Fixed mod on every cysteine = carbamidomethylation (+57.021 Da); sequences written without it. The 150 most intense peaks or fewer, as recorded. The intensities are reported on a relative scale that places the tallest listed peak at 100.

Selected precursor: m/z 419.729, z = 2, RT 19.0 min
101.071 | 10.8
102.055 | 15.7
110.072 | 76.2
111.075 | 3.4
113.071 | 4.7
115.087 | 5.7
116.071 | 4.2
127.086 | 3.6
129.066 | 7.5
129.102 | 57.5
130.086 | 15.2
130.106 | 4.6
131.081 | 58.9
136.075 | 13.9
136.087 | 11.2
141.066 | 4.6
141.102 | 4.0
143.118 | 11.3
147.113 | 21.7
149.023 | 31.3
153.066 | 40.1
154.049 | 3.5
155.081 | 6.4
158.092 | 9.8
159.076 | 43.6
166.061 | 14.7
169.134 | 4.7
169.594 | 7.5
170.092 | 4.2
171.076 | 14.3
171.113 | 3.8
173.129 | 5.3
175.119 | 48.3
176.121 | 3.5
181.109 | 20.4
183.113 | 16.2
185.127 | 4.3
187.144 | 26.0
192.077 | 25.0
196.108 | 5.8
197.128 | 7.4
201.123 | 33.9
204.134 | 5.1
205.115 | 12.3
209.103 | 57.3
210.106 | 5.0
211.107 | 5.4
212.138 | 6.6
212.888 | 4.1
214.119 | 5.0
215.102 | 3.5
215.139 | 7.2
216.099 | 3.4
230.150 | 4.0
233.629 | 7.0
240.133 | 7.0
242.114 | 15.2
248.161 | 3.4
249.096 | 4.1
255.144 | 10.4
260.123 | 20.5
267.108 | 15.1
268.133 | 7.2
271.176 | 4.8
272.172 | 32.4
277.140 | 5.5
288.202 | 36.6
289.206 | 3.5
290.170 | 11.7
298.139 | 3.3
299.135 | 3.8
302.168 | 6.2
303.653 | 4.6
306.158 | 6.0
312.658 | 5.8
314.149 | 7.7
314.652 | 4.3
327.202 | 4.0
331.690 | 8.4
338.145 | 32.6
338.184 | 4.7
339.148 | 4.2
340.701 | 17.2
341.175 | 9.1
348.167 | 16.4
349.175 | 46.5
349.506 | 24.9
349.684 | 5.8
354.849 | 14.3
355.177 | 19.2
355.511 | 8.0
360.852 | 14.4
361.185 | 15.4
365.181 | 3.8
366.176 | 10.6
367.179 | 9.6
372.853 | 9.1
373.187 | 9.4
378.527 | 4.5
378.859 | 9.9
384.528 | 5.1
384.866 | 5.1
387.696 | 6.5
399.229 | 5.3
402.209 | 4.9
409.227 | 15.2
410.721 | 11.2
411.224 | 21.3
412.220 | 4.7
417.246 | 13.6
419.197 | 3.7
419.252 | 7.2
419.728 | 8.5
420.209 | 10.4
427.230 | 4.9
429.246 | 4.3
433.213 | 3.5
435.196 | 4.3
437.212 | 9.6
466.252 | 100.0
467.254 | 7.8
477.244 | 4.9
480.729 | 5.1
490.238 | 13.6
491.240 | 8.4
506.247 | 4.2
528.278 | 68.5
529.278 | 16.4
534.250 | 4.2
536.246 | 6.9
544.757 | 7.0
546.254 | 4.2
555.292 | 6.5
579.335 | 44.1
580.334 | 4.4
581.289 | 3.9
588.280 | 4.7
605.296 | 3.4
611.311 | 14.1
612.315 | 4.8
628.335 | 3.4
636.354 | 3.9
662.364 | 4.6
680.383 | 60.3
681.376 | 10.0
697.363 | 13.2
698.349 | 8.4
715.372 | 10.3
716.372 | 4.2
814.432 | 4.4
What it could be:
- SATLGHPR (confidence 0.99)
PTMs: none | Elemental formula: C35H59N13O11 | Calculated monoisotopic mass: 837.4457 Da | Cleavages seen: 6 of 7 | Protein's organism: Mus musculus
Peak assignments: 110.07 immonium H | 111.08 immonium H isotope | 131.08 a2 | 141.07 b2-H2O | 158.09 y1-NH3 | 159.08 b2 | 175.12 y1 | 176.12 y1 isotope | 233.63 y4++ | 242.11 b3-H2O | 255.14 y2-NH3 | 260.12 b3 | 272.17 y2 | 290.17 y5++ | 331.69 y6-H2O++ | 409.23 y3 | 410.72 parent-H2O++ | 412.22 b5-H2O | 419.73 parent++ | 466.25 y4 | 467.25 y4 isotope | 579.34 y5 | 580.33 y5 isotope | 680.38 y6

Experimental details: The origin of the sample is Mus musculus. Conditions of this sample: genotype: wild type; material: intestine; extract: integral membrane fraction (carbonate-extracted); time: adult. The digestion used trypsin.